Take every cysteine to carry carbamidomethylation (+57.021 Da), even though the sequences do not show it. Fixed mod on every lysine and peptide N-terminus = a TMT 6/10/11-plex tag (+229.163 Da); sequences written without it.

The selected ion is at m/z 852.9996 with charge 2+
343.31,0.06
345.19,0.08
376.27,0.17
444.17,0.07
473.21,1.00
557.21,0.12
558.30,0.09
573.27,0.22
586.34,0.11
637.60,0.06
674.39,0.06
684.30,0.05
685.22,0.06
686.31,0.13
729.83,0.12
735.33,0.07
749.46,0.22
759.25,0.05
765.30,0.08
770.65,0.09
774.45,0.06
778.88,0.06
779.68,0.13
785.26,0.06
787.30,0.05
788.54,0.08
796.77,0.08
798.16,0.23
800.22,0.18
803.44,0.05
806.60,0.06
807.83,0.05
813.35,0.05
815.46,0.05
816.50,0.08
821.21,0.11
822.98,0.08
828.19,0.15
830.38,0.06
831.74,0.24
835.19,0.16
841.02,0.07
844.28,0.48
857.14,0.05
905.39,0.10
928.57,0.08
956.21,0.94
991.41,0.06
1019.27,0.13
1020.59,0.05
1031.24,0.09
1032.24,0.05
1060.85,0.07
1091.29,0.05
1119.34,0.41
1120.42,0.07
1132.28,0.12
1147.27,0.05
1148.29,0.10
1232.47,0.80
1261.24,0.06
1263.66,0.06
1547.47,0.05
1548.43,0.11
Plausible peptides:
#1 DVELNGVYIPK | 0.99
Formula: C73[13C]8H131N15[15N]2O22
Precursor error: -1.0 ppm
Intensity explained: 54%
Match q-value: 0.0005
Order not shown by the fragments: none
Peaks accounted for:
343.31,0.06 <unknown>
345.19,0.08 <b1>
376.27,0.17 <y1>
444.17,0.07 <b2>
473.21,1.00 <y2>
557.21,0.12 <unknown>
558.30,0.09 <unknown>
573.27,0.22 <b3>
586.34,0.11 <y3>
637.60,0.06 <unknown>
674.39,0.06 <unknown>
684.30,0.05 <unknown>
685.22,0.06 <unknown>
686.31,0.13 <b4>
729.83,0.12 <unknown>
735.33,0.07 <unknown>
749.46,0.22 <y4>
759.25,0.05 <unknown>
765.30,0.08 <unknown>
770.65,0.09 <unknown>
774.45,0.06 <unknown>
778.88,0.06 <unknown>
779.68,0.13 <unknown>
785.26,0.06 <unknown>
787.30,0.05 <unknown>
788.54,0.08 <unknown>
796.77,0.08 <unknown>
798.16,0.23 <unknown>
800.22,0.18 <b5>
803.44,0.05 <unknown>
806.60,0.06 <unknown>
807.83,0.05 <unknown>
813.35,0.05 <unknown>
815.46,0.05 <unknown>
816.50,0.08 <unknown>
821.21,0.11 <unknown>
822.98,0.08 <unknown>
828.19,0.15 <unknown>
830.38,0.06 <y5-H2O>
831.74,0.24 <unknown>
835.19,0.16 <unknown>
841.02,0.07 <unknown>
844.28,0.48 <unknown>
857.14,0.05 <b6>
905.39,0.10 <y6>
928.57,0.08 <unknown>
956.21,0.94 <b7>
991.41,0.06 <unknown>
1019.27,0.13 <y7>
1020.59,0.05 <unknown>
1031.24,0.09 <unknown>
1032.24,0.05 <unknown>
1060.85,0.07 <unknown>
1091.29,0.05 <unknown>
1119.34,0.41 <b8>
1120.42,0.07 <b8+i>
1132.28,0.12 <y8>
1147.27,0.05 <unknown>
1148.29,0.10 <unknown>
1232.47,0.80 <b9>
1261.24,0.06 <unknown>
1263.66,0.06 <unknown>
1547.47,0.05 <unknown>
1548.43,0.11 <unknown>

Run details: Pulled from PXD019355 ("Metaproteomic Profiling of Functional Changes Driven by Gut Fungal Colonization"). Organism(s): Mus musculus. Recorded for this sample: material: jejunal tissue. The protein sample was treated with trypsin for digestion. Run on Orbitrap Fusion Lumos, fragmented with CID. Fragment tolerance: 0.5 m/z.